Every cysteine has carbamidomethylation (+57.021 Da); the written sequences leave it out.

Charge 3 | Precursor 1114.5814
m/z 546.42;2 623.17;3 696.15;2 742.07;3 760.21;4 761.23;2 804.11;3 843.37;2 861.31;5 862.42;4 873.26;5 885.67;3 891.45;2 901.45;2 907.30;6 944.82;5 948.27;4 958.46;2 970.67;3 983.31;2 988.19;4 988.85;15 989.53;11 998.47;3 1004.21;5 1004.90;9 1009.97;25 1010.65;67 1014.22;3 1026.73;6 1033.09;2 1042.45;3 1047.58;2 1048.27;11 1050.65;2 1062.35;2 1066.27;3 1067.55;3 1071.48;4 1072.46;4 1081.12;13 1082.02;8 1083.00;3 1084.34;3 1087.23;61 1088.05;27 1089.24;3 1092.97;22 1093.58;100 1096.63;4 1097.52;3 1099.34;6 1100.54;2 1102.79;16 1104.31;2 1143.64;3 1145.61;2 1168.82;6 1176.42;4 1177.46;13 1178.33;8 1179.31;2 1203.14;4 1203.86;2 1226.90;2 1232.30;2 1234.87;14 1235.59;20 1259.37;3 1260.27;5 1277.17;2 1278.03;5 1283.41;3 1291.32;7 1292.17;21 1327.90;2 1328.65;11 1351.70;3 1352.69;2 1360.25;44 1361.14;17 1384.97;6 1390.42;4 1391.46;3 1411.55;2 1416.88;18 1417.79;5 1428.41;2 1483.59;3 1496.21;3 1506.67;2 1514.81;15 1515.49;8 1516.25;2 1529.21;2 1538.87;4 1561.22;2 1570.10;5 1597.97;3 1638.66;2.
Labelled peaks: 1014.22 y18^2, 1177.46 y21^2 +EPT, 1234.87 y22^2 +D, 1360.25 y24^2 +HI, 1416.88 y25^2 +L, 1514.81 y27^2 +PV, 1010.65 y27^3, 1048.27 y28^3 +L, 1538.87 b14-H2O
Best match: EALPVLHIDEPTLQM(ox)TFLTNNSPFAGREGK (0.99)
Theoretical neutral mass: 3340.6762 Da
Explained intensity: 23%
Bonds covered: 7 of 29
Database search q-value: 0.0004
Taxon: Trichococcus patagoniensis
Neutral mass: 3340.722 Da

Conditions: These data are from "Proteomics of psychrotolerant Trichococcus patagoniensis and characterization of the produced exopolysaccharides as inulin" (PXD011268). The sample originates from Trichococcus patagoniensis. Protein digestion was performed with trypsin. Mass spectrometer: LTQ Orbitrap. Fragmentation method: CID. Low-resolution MS/MS; allow 0.5 m/z on fragment masses.